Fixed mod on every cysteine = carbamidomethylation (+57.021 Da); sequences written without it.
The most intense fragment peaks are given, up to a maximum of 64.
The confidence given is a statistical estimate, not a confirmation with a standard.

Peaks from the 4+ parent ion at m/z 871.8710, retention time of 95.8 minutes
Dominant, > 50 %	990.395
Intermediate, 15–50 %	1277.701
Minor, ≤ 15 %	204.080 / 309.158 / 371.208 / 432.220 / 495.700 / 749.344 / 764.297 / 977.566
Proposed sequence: CAPGYFHFPLCQLCGCSPAGTLPEGCDEAGR (0.60)
Peak annotations: 204.080 -> a2, 432.220 -> y4, 495.700 -> y9²⁺, 749.344 -> PGYFHF internal, 764.297 -> y7, 990.395 -> y9

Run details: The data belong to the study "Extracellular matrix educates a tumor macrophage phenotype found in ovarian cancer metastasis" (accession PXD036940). Taxonomy: Homo sapiens. Recorded for this sample: clinical group: ovarian cancer metastasis; extract: ECM enrichment, urea solubilization, trypsin digest. The peptides come from proteins digested with trypsin. Which instrument? Q Exactive.